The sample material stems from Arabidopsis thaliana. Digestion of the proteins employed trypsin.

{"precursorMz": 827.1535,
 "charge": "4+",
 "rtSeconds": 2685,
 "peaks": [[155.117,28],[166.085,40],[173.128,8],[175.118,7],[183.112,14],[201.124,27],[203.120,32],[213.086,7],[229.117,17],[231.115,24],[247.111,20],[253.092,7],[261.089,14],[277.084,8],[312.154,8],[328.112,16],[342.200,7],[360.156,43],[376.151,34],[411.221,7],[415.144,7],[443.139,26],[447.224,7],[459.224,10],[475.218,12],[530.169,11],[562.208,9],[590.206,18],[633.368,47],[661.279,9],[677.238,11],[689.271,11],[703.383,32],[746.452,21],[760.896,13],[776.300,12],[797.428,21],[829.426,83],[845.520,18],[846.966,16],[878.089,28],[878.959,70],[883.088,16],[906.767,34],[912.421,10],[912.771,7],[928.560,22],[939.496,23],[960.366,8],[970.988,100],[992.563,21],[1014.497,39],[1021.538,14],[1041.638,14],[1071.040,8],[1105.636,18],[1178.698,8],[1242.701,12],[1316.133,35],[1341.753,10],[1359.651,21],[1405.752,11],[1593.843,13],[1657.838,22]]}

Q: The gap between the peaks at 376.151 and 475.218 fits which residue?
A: A gap of 99.067 fits valine (V), residue mass 99.068.

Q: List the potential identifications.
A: VM[Oxidation]EVISPDDDFVWVHDYHLM[Oxidation]VLPTFLR
Match confidence: 0.99

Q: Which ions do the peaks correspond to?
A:
y13(2+)	829.426
y14(2+)	878.959
y5	633.368
y21(2+)	1316.133
b3	376.151
y22(3+)	906.767
y11(2+)	703.383
internal-IS	201.124
internal-PDDD	443.139
y13	1657.838
y8-64	928.560
y22(2+)	1359.651
y6	746.452
y8	992.563
y13-64(2+)	797.428
b2	247.111
internal-PDDDF	590.206
y9	1105.636
y7	845.520
internal-EV	229.117
y14-64(2+)	846.966
internal-PDD	328.112
b2-64	183.112
y16(2+)	1021.538
y9-64	1041.638
y13-64	1593.843
y12(2+)	760.896
b4	475.218
y10	1242.701
internal-PDDDFV	689.271
y11	1405.752
y11-64	1341.753
internal-M[Oxidation]E	277.084
y10-64	1178.698
internal-IS-28	173.128
b3-64	312.154
internal-HD	253.092
b4-64	411.221
internal-EVI	342.200
internal-SPDD	415.144
y1	175.118
a4	447.224
internal-PD	213.086

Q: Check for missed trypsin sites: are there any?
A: No.

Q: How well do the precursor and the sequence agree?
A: That is an error of -2.7 ppm, since the calculated m/z is 827.1557.

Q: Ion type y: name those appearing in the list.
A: y1, y5, y6, y7, y8, y9, y10, y11, y12, y13, y14, y16, y21 and y22.